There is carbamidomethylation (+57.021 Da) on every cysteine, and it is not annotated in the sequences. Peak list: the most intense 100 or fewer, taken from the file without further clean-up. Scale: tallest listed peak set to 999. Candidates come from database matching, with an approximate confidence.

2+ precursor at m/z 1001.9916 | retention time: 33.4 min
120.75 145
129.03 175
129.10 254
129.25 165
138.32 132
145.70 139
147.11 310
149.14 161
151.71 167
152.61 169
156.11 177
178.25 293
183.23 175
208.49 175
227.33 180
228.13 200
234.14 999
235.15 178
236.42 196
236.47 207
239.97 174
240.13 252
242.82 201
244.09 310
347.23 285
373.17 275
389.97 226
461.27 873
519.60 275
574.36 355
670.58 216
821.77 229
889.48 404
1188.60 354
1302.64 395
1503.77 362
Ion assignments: y1 at 147.11, y2 at 234.14, y3 at 347.23, y4 at 461.27, y5 at 574.36, y8 at 889.48, y11 at 1188.60, y12 at 1302.64, b4 at 373.17, y1-H2O at 129.10, b3-H2O at 240.13, int LN at 228.13, int DQ at 244.09, y2+i at 235.15
Proposed sequence: GSLDQSLNNANSNNINISK, near certain, 99%
Modified residues: none; Formula: C80H135N27O33; Theoretical neutral mass: 2001.9716 Da; Precursor mass error: -1.5 ppm; Matched intensity: 56%; Cleavages seen: 9 of 18; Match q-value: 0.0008; Precursor neutral mass: 2001.969 Da; Specificity: one end was not made by the enzyme; Order not fixed by the main ion series: G1-D4, Q5-L7, N9-N11, S12-N14

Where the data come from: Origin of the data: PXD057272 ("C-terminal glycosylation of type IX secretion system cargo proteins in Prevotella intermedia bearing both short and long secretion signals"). The sample was taken from Prevotella intermedia ATCC 25611 = DSM 20706. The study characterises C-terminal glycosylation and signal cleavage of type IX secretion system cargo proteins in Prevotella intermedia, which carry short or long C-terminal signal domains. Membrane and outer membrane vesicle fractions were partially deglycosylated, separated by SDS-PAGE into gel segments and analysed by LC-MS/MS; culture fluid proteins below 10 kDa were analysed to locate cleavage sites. Experimental condition: strain: ATCC 25611; medium: brain-heart infusion and tryptic soy broth with hemin, vitamin K and cysteine; time: 24 h growth. Digestion protease: trypsin. Run on Orbitrap Fusion Lumos.